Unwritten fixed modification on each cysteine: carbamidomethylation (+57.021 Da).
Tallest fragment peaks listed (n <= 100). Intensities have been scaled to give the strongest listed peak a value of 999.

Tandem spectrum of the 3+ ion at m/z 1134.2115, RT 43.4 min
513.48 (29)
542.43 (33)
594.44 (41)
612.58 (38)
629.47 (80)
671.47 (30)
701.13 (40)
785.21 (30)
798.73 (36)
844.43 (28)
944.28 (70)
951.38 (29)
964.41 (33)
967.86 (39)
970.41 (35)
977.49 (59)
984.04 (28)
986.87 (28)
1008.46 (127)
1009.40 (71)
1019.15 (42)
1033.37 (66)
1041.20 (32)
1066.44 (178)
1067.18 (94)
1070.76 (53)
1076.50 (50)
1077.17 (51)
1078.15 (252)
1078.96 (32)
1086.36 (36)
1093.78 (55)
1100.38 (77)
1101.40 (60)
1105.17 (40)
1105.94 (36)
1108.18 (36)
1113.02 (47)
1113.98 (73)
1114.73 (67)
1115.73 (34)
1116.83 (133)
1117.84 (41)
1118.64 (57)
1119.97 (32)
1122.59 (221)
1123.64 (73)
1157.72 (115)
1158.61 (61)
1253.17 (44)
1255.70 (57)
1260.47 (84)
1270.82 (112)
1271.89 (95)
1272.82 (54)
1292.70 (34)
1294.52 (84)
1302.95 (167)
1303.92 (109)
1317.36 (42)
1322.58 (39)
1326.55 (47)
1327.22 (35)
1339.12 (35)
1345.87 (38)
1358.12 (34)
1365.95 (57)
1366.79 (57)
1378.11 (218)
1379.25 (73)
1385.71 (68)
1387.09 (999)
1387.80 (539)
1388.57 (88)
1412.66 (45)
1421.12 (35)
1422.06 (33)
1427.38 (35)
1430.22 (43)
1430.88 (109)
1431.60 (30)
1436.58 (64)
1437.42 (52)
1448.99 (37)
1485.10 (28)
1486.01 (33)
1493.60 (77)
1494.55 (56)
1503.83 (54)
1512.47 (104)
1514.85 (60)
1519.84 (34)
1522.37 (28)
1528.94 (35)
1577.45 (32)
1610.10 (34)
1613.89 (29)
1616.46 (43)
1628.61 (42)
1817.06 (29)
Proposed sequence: SSGLANVPAPGPERDHTTVEDLGGCLVEYMTK (prob. 99%)
PTMs: only the fixed ones
Elemental formula: C144H230N40O51S2
Theoretical neutral mass: 3399.6075 Da
Explained intensity: 37%
Bond coverage: 10 of 31
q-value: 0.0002
Protein's organism: Mus musculus
Assignments: {"y4+": 542.43, "b7+": 629.47, "y5+": 671.47, "b19++": 944.28, "b29+++ or b20++": 1008.46, "b21++": 1066.44, "b22++": 1122.59, "y10+": 1157.72, "y10+ isotope": 1158.61, "y11+": 1270.82, "y11+ isotope": 1271.89, "y23++": 1302.95, "b27++": 1365.95, "y25-H2O++ or y25-NH3++": 1378.11, "y12+": 1385.71, "y25++": 1387.09, "b15+": 1448.99, "y13+": 1514.85, "y28++": 1528.94}

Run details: Biological source: Mus musculus. Retinas lysed in 8 M urea/ammonium bicarbonate, reduced, alkylated, trypsin digested, C18 desalted; nanoLC (BioZen Peptide XB-C18) with positive ESI on LTQ Orbitrap Velos Pro, data-dependent CID MS/MS, label-free quantification. The protein sample was treated with trypsin for digestion. MS used: LTQ Orbitrap Velos. Fragment masses are of low resolution, good to about 0.5 m/z.